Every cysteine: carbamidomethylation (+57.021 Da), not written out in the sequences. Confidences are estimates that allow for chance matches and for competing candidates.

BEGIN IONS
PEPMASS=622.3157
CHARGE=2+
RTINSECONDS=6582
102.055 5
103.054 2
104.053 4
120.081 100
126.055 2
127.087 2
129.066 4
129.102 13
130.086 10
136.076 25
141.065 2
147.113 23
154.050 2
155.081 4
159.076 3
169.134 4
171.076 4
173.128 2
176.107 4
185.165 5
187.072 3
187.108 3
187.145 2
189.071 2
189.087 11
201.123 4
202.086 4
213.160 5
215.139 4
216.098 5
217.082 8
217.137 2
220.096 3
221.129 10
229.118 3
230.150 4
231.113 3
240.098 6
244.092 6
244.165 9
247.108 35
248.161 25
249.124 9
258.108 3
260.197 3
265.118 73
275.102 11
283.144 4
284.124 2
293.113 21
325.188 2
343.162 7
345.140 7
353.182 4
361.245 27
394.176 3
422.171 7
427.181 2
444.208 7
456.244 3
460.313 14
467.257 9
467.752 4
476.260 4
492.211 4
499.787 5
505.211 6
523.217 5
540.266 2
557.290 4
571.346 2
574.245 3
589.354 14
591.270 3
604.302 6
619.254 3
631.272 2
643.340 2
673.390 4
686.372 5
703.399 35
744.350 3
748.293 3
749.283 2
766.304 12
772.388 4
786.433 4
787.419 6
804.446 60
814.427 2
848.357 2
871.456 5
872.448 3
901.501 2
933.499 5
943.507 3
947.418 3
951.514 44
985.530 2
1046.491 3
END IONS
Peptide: EYFTNEVLTK
Chance of being right: 99%
Monoisotopic mass: 1242.6132 Da; Precursor error: +2.9 ppm; From protein: Nucleosome assembly protein 1-like 1 (NAP1L1, P55209); Protein positions: 222-231; Species: Homo sapiens; Residues the ladder does not order: E1-Y2
Fragment annotation: 120.081 imm. F | 265.118 a2+ | 804.446 y7+ | 951.514 y8+ | 703.399 y6+ | 361.245 y3+ | 248.161 y2+ | 136.076 imm. Y | 147.113 y1+ | 293.113 b2+ | 460.313 y4+ | 589.354 y5+ | 129.102 y1-H2O+ | 766.304 b6-H2O+ | 275.102 b2-H2O+ | 221.129 internal-FT-CO | 130.086 y1-NH3+ | 467.257 y8-H2O++ | 249.124 internal-FT | 343.162 internal-NEV | 444.208 internal-TNEV | 345.140 internal-TNE | 422.171 b3-H2O+ | 244.092 internal-NE | 787.419 y7-NH3+ | 102.055 a1+ | 686.372 y6-NH3+ | 523.217 b4-H2O+ | 216.098 internal-TN | 933.499 y8-H2O+ | 185.165 internal-VL-CO | 213.160 internal-VL | 492.211 internal-FTNE | 230.150 y2-H2O+ | 215.139 internal-LT | 201.123 internal-EV-CO | 476.260 y8++ | 786.433 y7-H2O+ | 467.752 y8-NH3++ | 231.113 internal-FT-H2O | 456.244 internal-NEVL | 229.118 internal-EV | 571.346 y5-H2O+ | 187.145 internal-LT-CO

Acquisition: Organism(s): Homo sapiens. The sample: material: colorectal tissue, microdissected cells (FFPE); clinical group: cancer. Ions fragmented via HCD.